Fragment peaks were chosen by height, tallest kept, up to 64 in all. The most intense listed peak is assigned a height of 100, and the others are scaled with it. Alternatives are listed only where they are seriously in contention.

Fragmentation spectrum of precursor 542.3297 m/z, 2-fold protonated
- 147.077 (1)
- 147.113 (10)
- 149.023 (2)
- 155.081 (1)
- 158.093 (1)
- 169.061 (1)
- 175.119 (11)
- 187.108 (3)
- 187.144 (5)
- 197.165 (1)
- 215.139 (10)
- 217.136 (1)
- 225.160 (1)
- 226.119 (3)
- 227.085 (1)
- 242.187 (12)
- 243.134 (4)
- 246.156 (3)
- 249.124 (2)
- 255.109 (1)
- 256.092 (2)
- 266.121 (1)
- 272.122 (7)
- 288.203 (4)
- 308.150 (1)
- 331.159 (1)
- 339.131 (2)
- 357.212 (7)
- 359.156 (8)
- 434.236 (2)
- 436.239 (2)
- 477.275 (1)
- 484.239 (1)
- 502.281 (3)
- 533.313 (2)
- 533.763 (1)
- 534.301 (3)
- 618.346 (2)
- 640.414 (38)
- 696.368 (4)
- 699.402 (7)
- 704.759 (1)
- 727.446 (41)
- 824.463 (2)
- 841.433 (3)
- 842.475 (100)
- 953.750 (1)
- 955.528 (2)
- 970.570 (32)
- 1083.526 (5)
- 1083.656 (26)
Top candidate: LKDSPALIAR
P(correct): 0.99
Molecular formula: C48H86N14O14 | Calculated monoisotopic mass: 1082.6448 Da | Error: +0.0 ppm | Explained intensity: 71% | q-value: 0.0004 | Source protein: Pentatricopeptide repeat-containing protein 2, mitochondrial (Ptcd2, Q8R3K3)
Identified fragments: y_8+ 842.475; y_7+ 727.446; y_6+ 640.414; y_9+ 970.570; p+ 1083.656; b_2+ 242.187; y_1+ 175.119; b_3+ 357.212; y_2+ 246.156; y_8-H2O+ 824.463; y_1-NH3+ 158.093; y_9-NH3++ 477.275; b_2-NH3+ 225.160; internal-KDS 331.159

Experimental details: Species sampled: Mus musculus. Sample conditions: material: RNA pull-down eluate from differentiated neuronal cell lysate; extract: desthiobiotinylated RNA affinity purification. The protease here was trypsin. Tandem mass spectra were obtained on Q Exactive HF. Fragments with a clear isotope pattern were recalculated as singly charged ions.